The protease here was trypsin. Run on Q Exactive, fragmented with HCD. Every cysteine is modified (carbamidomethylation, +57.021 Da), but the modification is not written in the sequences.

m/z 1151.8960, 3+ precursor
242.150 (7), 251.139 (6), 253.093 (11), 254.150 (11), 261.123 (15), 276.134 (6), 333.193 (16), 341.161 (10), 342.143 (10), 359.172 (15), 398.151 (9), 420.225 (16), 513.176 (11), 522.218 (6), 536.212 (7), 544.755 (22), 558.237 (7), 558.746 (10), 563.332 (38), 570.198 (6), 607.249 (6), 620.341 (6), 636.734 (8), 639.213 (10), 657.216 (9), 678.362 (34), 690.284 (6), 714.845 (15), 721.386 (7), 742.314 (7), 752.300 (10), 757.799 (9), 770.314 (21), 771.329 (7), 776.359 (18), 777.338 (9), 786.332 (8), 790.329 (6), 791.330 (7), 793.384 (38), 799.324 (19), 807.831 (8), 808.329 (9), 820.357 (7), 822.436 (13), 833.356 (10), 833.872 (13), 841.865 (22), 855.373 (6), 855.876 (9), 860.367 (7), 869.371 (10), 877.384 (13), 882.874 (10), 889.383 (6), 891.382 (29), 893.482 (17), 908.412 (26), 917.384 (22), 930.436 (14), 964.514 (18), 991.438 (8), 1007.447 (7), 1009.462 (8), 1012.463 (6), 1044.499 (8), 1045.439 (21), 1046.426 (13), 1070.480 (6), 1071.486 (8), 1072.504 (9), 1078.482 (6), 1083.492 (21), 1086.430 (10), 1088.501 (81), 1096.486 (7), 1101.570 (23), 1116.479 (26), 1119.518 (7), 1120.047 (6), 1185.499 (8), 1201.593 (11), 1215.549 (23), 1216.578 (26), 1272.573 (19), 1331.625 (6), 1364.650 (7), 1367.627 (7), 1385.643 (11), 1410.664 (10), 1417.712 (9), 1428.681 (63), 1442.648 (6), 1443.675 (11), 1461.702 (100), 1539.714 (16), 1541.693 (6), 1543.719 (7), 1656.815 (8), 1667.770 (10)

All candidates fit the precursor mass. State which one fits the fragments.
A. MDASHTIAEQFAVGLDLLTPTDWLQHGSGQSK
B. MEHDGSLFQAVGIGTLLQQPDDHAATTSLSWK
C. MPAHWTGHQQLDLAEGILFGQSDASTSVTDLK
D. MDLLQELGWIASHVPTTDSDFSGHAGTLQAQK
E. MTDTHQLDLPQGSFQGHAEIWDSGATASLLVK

B
The number of matched b and y ions is 0 for A, 25 for B, 0 for C, 0 for D and 0 for E.

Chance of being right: 99%
Fragment annotation:
mz,ion
333.193,y2
398.151,b3
420.225,y3
513.176,b4
536.212,int(PDDHA)
558.746,b10^2
570.198,b5
607.249,int(PDDHAA)
620.341,y5
639.213,b6-H2O
714.845,y13^2
721.386,y6
752.300,b7-H2O
770.314,b7
822.436,y7
889.383,a8
893.482,y8
917.384,b8
964.514,y9
1045.439,b9
1101.570,y10
1116.479,b10
1215.549,b11
1216.578,y11
1272.573,b12
1331.625,y12
1367.627,b13-H2O
1385.643,b13
1410.664,y13-H2O
1428.681,y13
1539.714,y14-NH3
1543.719,b15
1656.815,b16
1667.770,y15-NH3